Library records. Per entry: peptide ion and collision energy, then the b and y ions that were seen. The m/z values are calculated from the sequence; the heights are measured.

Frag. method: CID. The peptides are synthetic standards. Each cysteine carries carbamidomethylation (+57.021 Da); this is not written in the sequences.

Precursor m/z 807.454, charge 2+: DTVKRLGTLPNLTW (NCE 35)
(306.145 30) "y2"
(419.229 10) "y3"
(533.272 30) "y4"
(541.322 40) "b10^2"
(598.343 100) "b11^2"
(600.346 50) "b5"
(630.325 440) "y5"
(649.883 40) "y11^2"
(654.885 140) "b12^2"
(699.417 150) "y12^2"
(705.409 420) "b13^2"
(713.430 50) "b6"
(743.409 90) "y6"
(749.941 150) "y13^2"
(770.452 50) "b7"
(871.500 80) "b8"
(901.478 20) "y8"
(984.584 999) "b9"
(1014.562 20) "y9"
(1081.636 40) "b10"
(1170.663 60) "y10"
(1195.679 40) "b11"
(1298.758 20) "y11"
(1308.763 70) "b12"
(1409.811 20) "b13"

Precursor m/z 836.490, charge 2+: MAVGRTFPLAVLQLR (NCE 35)
(288.203 40) "y2"
(302.153 30) "b3"
(359.175 20) "b4"
(382.200 30) "b7^2"
(416.262 40) "y3"
(430.726 20) "b8^2"
(487.268 110) "b9^2"
(515.276 210) "b5"
(522.787 110) "b10^2"
(528.832 30) "y9^2"
(529.346 190) "y4"
(572.321 140) "b11^2"
(579.356 20) "y10^2"
(616.324 100) "b6"
(628.414 140) "y5"
(657.406 80) "y11^2"
(685.917 100) "y12^2"
(692.892 50) "b13^2"
(699.451 170) "y6"
(735.451 190) "y13^2"
(749.434 100) "b14^2"
(763.392 250) "b7"
(770.970 90) "y14^2"
(812.535 130) "y7"
(860.445 20) "b8"
(909.588 999) "y8"
(973.529 90) "b9"
(1044.566 290) "b10"
(1056.656 529) "y9"
(1143.634 410) "b11"
(1157.704 789) "y10"
(1256.718 250) "b12"
(1313.805 20) "y11"
(1370.827 20) "y12"
(1384.777 170) "b13"
(1469.895 150) "y13"
(1497.861 280) "b14"

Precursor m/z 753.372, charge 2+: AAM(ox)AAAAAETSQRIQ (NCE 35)
(260.160 50) "y2"
(361.154 20) "b4"
(416.262 100) "y3"
(432.191 30) "b5"
(503.228 70) "b6"
(544.320 80) "y4"
(573.299 20) "y11^2"
(574.265 120) "b7"
(608.818 10) "y12^2"
(623.796 999) "b13^2"
(631.352 130) "y5"
(645.302 130) "b8"
(680.338 470) "b14^2"
(682.335 20) "y13^2"
(717.854 30) "y14^2"
(732.400 110) "y6"
(774.345 90) "b9"
(861.442 150) "y7"
(875.393 90) "b10"
(932.480 160) "y8"
(962.425 40) "b11"
(1003.517 120) "y9"
(1074.554 70) "y10"
(1090.483 70) "b12"
(1145.591 30) "y11"
(1246.584 180) "b13"
(1359.669 220) "b14"

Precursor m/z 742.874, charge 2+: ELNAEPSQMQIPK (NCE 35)
(244.166 130) "y2"
(357.177 50) "b3"
(372.707 20) "y6^2"
(428.214 30) "b4"
(464.750 20) "y8^2"
(485.308 30) "y4"
(529.271 60) "y9^2"
(557.257 240) "b5"
(564.790 30) "y10^2"
(616.349 50) "y5"
(621.811 50) "y11^2"
(654.309 20) "b6"
(678.353 70) "y12^2"
(831.439 20) "y7"
(869.400 20) "b8"
(928.492 999) "y8"
(1000.440 20) "b9"
(1057.535 140) "y9"
(1128.499 80) "b10"
(1241.583 220) "b11"
(1242.615 110) "y11"
(1338.636 10) "b12"

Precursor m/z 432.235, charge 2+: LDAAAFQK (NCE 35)
(147.113 20) "y1"
(229.118 490) "b2"
(275.171 30) "y2"
(300.155 170) "b3"
(318.179 30) "y6^2"
(371.193 130) "b4"
(422.240 220) "y3"
(442.230 70) "b5"
(493.277 450) "y4"
(564.314 270) "y5"
(589.298 30) "b6"
(635.351 999) "y6"
(717.357 50) "b7"
(750.378 150) "y7"

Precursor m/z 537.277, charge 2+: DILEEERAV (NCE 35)
(189.123 90) "y2"
(229.118 539) "b2"
(342.202 350) "b3"
(345.224 200) "y3"
(366.680 10) "y6^2"
(423.222 969) "y7^2"
(443.219 340) "b7^2"
(471.245 370) "b4"
(474.267 370) "y4"
(478.738 759) "b8^2"
(600.288 190) "b5"
(603.310 809) "y5"
(729.330 130) "b6"
(732.352 979) "y6"
(845.436 999) "y7"
(885.431 310) "b7"
(956.468 450) "b8"

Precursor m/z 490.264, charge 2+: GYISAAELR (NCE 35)
(175.119 40) "y1"
(221.092 230) "b2"
(288.203 430) "y2"
(334.176 370) "b3"
(380.222 360) "y7^2"
(417.246 200) "y3"
(421.208 160) "b4"
(461.753 60) "y8^2"
(559.320 260) "y5"
(563.282 100) "b6"
(646.352 999) "y6"
(692.325 60) "b7"
(759.436 300) "y7"
(805.409 40) "b8"

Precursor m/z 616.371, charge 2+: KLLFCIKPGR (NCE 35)
(175.119 40) "y1"
(232.140 20) "y2"
(242.186 120) "b2"
(329.193 839) "y3"
(331.688 10) "b5^2"
(355.270 140) "b3"
(365.705 150) "y6^2"
(388.230 20) "b6^2"
(439.239 310) "y7^2"
(452.278 50) "b7^2"
(457.288 509) "y4"
(495.781 969) "y8^2"
(500.804 120) "b8^2"
(502.339 290) "b4"
(529.315 30) "b9^2"
(552.323 649) "y9^2"
(570.372 529) "y5"
(662.369 120) "b5"
(730.403 999) "y6"
(775.453 340) "b6"
(877.471 959) "y7"
(903.548 410) "b7"
(990.555 639) "y8"
(1000.601 20) "b8"
(1057.623 90) "b9"
(1103.639 230) "y9"

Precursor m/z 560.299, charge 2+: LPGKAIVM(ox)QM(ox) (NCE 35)
(166.053 20) "y1"
(211.144 20) "b2"
(294.112 110) "y2"
(396.261 60) "b4"
(413.746 30) "b8^2"
(426.720 20) "y7^2"
(441.147 430) "y3"
(455.230 20) "y8^2"
(467.298 90) "b5"
(477.776 60) "b9^2"
(503.757 999) "y9^2"
(540.216 340) "y4"
(580.382 400) "b6"
(653.300 60) "y5"
(679.450 549) "b7"
(724.337 60) "y6"
(826.486 210) "b8"
(852.432 20) "y7"
(909.453 140) "y8"
(954.544 160) "b9"
(1006.506 30) "y9"